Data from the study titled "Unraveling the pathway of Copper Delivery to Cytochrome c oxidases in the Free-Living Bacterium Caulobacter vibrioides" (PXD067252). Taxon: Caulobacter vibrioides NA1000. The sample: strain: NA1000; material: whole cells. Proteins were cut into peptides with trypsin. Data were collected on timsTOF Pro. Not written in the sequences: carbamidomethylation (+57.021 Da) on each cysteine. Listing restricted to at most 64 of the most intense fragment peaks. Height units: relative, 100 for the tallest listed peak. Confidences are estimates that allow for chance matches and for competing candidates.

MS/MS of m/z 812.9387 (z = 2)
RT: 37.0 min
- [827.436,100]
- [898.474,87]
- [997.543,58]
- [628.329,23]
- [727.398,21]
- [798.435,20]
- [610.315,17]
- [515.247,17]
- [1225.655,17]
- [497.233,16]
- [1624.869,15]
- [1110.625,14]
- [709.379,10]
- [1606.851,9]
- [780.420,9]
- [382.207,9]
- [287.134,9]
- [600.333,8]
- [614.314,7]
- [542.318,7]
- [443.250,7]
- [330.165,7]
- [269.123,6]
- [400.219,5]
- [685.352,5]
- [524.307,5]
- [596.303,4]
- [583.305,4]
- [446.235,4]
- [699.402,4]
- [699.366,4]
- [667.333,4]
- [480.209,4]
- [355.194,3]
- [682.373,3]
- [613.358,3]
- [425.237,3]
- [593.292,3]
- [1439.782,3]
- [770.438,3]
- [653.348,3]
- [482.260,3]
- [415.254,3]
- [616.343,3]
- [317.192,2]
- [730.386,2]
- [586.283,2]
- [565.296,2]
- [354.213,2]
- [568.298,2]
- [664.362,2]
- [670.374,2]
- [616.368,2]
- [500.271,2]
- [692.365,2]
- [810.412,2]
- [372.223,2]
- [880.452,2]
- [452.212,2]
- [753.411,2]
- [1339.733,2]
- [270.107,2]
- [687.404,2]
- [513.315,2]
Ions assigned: 317.192 -> y3, 446.235 -> y4, 616.343 -> y6, 730.386 -> y7, 827.436 -> y8, 898.474 -> y9, 997.543 -> y10, 1110.625 -> y11, 1225.655 -> y12, 1439.782 -> y14, 287.134 -> b3, 400.219 -> b4, 515.247 -> b5, 628.329 -> b6, 727.398 -> b7, 798.435 -> b8, 810.412 -> y8-NH3, 269.123 -> b3-H2O, 270.107 -> b3-NH3, 382.207 -> b4-H2O, 497.233 -> b5-H2O, 610.315 -> b6-H2O, 780.420 -> b8-H2O, 372.223 -> a4, 600.333 -> a6, 699.402 -> a7, 770.438 -> a8, 1624.869 -> precursor, 330.165 -> int(TLD), 443.250 -> int(TLDI)
Matches: {"GQTLDIVAPNGLEAAR": 0.50, "GQTLDLVAPNGLEAAR": 0.50}
The sequence fits with Ile and with Leu.
Measured neutral mass: 1623.863 Da